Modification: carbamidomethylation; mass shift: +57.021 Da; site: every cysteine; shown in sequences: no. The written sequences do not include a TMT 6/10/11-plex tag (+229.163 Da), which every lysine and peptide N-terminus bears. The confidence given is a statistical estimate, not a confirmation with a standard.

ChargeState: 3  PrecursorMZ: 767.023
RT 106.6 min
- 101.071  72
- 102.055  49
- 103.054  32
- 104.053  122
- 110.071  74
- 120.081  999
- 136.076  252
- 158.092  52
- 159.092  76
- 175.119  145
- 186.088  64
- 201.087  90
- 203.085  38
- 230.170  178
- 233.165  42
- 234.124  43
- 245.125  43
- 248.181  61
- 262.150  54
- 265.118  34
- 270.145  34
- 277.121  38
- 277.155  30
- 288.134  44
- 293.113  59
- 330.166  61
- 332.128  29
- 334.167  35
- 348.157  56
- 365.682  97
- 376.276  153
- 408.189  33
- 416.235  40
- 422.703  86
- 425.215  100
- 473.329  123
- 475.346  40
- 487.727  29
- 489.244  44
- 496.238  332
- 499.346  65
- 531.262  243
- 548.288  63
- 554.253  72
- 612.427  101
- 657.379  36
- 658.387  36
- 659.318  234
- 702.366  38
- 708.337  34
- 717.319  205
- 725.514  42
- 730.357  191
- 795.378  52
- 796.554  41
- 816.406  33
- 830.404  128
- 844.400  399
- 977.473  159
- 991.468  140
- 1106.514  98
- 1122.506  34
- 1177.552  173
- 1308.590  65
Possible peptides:
- DADQANFMAEFLYEYSR (high, 99%)
Formula: C100[13C]4H148N23[15N]O33S
Monoisotopic mass: 2298.0466 Da
Matched intensity: 73%
Backbone bonds with an ion: 15 of 16
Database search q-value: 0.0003
Source protein: Afamin (AFM, G3MYZ3)
Species: Bos taurus
Measured neutral mass: 2298.047 Da
Peaks accounted for: imm. Q = 101.071 | imm. E = 102.055 | imm. M = 104.053 | imm. F = 120.081 | imm. Y = 136.076 | y1-NH3 = 158.092 | y1 = 175.119 | int(AN) = 186.088 | int(AE) = 201.087 | int(MA) = 203.085 | tag ion = 230.170 | y2-NH3 = 245.125 | y2 = 262.150 | int(YE-CO) = 265.118 | int(EF) = 277.121 | int(LY) = 277.155 | int(YE) = 293.113 | int(MAE) = 332.128 | int(AEF) = 348.157 | y3-NH3 = 408.189 | b2 = 416.235 | y3 = 425.215 | y7 2+ = 489.244 | b3 = 531.262 | y4 = 554.253 | b4 = 659.318 | a5 = 702.366 | y5 = 717.319 | b5 = 730.357 | a6 = 816.406 | y6 = 830.404 | b6 = 844.400 | y7 = 977.473 | b7 = 991.468 | y8 = 1106.514 | b8 = 1122.506 | y9 = 1177.552 | y10 = 1308.590

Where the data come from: Organism(s): Bos taurus. Recorded for this sample: material: serum; time: 12-24 h after calving; mixed groups: retained placenta and physiologic puerperium samples plus pooled internal standard. Proteins were subjected to digestion with trypsin. MS/MS acquired on Q Exactive.